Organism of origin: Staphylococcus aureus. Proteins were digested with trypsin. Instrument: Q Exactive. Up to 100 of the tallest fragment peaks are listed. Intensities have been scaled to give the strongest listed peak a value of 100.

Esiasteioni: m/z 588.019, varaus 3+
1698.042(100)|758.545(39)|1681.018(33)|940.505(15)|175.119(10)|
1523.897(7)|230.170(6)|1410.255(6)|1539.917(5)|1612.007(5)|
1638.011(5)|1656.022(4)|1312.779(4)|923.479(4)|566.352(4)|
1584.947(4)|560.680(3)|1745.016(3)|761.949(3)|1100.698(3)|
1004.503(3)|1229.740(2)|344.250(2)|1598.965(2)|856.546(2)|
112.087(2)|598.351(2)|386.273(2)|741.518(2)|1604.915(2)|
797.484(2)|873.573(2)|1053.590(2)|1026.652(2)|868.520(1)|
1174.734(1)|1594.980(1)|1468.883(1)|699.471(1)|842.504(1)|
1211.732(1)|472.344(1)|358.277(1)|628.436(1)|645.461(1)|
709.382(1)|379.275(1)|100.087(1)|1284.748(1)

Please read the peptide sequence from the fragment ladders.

The precursor has m/z 588.019 and charge 3+, which gives a neutral mass of 1761.035 Da.

y ions: C-terminus first, starting mass water plus a proton (19.018):
y1 175.119: +156.101 = R
y3 645.461: +470.342 = maybe K(+229.16) + L/I; order not shown
y4 758.545: +113.084 = L/I
y5 873.573: +115.028 = D
y7 1100.698: +227.125 = maybe A + R, or L/I + N, or Q + V; order not shown
y8 1229.740: +129.042 = E
Subtract the last y ion from the whole peptide (MH+): 532.30 = maybe M(+15.99) + R, after taking off the terminal +229.16; order not shown

b fragments, read from the N-terminus, starting with one proton (1.007):
b1 386.273: +385.266 = R with the terminal +229.16
b? 1004.503: +618.230 = residues left unassigned

b 386.273 plus y 1229.740 differs from the neutral mass plus two protons by 147.04 = M(+15.99)

Combined: [TMT6plex]-RM[Oxidation]E<gap 227.125>DL<gap 470.342>R. These steps give only the mass of each gap. Read L as L or I.

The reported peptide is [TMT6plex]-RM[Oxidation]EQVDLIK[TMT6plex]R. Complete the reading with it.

227.125 Da is QV, whose residues add up to 227.127.
470.342 Da is IK[TMT6plex], whose residues add up to 470.342.
Its calculated mass is 1761.034 Da, and the precursor gives 1761.035.

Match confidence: 99%
Ions assigned: 112.087 [Imm-R-NH3], 175.119 [y1], 230.170 [intact tag], 358.277 [a1], 386.273 [b1], 598.351 [b3-CH4SO], 628.436 [y3-NH3], 645.461 [y3], 741.518 [y4-NH3], 758.545 [y4], 856.546 [y5-NH3], 873.573 [y5], 940.505 [b6-CH4SO], 1004.503 [b6], 1053.590 [b7-CH4SO], 1100.698 [y7], 1211.732 [y8-H2O], 1229.740 [y8], 1312.779 [y9-CH4SO]